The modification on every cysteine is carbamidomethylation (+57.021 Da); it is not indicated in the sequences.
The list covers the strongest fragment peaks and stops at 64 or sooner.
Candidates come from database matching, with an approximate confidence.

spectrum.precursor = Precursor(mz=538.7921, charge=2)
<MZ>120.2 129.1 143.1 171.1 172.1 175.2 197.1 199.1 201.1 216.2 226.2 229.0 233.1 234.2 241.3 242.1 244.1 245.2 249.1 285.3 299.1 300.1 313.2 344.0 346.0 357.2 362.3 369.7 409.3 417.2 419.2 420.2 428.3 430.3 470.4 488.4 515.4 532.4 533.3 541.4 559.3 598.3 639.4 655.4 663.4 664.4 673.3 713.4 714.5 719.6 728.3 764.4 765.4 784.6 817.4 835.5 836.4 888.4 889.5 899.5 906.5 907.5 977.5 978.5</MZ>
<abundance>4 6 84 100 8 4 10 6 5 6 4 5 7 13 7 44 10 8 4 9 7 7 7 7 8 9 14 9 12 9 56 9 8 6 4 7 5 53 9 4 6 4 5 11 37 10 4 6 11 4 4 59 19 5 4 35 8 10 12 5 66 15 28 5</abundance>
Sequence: VAAATMLGQSK
Confidence: 99%
Modified residues: none | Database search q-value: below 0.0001 | From protein: L-glutamate gamma-semialdehyde dehydrogenase (rocA, I7GET1) | Protein positions: 122-132 | Stretches of unproven order: S10-K11
Interpreted peaks:
- y1-H2O, 129.1
- a2, 143.1
- b2, 171.1
- y2-H2O, 216.2
- y2, 234.2
- b3, 242.1
- a4, 285.3
- b4, 313.2
- y3, 362.3
- y8-H2O++, 409.3
- y4, 419.2
- y4 isotope, 420.2
- y5-NH3, 515.4
- y5, 532.4
- y5 isotope, 533.3
- y6, 663.4
- y6 isotope, 664.4
- y7, 764.4
- y7 isotope, 765.4
- y8-H2O, 817.4
- y8, 835.5
- y8 isotope, 836.4
- y9-H2O, 888.4
- y9-NH3, 889.5
- y9, 906.5
- y9 isotope, 907.5
- y10, 977.5
- y10 isotope, 978.5

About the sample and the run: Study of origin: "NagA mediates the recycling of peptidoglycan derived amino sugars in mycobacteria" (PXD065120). The sample material stems from Mycolicibacterium smegmatis. The sample: material: whole cells; medium: Middlebrook 7H9; time: mid-exponential phase (OD600 0.8); genotype: nagA deletion mutant. The proteins underwent trypsin digestion. Instrument for these spectra: Orbitrap Fusion. Fragment tolerance: 0.5 m/z.